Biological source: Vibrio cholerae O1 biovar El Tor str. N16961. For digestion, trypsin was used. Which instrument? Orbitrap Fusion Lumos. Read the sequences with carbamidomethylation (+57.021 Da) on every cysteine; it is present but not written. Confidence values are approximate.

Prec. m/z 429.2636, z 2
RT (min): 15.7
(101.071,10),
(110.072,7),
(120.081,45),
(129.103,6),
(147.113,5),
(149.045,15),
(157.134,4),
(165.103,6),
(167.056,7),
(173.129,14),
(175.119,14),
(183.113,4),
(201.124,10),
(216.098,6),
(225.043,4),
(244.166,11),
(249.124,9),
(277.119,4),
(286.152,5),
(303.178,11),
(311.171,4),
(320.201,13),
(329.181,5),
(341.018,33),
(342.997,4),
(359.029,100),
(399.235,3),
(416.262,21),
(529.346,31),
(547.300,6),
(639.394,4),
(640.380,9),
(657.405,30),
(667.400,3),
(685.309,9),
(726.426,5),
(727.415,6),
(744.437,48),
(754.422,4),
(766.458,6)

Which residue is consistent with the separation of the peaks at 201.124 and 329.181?
Gap: 128.057 | Match: glutamine (Q) | Residue mass: 128.059

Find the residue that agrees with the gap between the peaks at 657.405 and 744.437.
Taking the difference yields 87.032, in agreement with serine (S), residue mass 87.032.

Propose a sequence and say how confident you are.
  LSQLLQR: 0.99

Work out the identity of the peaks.
101.071 -> imm. Q; 173.129 -> a2; 175.119 -> y1; 183.113 -> b2-H2O; 201.124 -> b2; 216.098 -> int SQ; 286.152 -> y2-NH3; 303.178 -> y2; 311.171 -> b3-H2O; 329.181 -> b3; 399.235 -> y3-NH3; 416.262 -> y3; 529.346 -> y4; 640.380 -> y5-NH3; 657.405 -> y5; 726.426 -> y6-H2O; 727.415 -> y6-NH3; 744.437 -> y6

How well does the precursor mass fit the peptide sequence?
The expected m/z is 429.2638, making the error -0.5 ppm.

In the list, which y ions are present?
y1, y2, y3, y4, y5 and y6.